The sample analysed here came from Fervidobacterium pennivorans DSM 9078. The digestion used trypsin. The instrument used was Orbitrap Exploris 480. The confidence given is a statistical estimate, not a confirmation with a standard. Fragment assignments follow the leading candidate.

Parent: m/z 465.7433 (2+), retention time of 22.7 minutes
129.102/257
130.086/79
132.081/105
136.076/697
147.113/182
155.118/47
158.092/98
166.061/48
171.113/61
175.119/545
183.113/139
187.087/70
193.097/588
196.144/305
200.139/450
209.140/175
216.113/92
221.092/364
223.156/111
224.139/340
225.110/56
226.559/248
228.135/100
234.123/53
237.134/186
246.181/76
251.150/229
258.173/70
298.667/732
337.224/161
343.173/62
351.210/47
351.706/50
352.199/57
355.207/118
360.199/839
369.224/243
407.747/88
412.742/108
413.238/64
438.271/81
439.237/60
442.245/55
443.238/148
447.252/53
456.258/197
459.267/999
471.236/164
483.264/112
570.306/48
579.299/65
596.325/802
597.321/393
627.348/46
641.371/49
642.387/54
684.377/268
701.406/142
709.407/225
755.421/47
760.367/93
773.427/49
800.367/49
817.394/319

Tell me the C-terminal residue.
The residue is arginine (R).

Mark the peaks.
* 175.119 = y1
* 369.224 = y3
* 483.264 = y4
* 760.367 = y6
* 817.394 = y7
* 171.113 = b2
* 158.092 = y1-NH3
* 352.199 = y3-NH3
* 800.367 = y7-NH3
* 136.076 = imm Y

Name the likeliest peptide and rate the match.
* LGYNNPPR | firm

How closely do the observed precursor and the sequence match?
Calculation gives m/z 465.7432, hence an error of +0.1 ppm.

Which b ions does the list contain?
b2.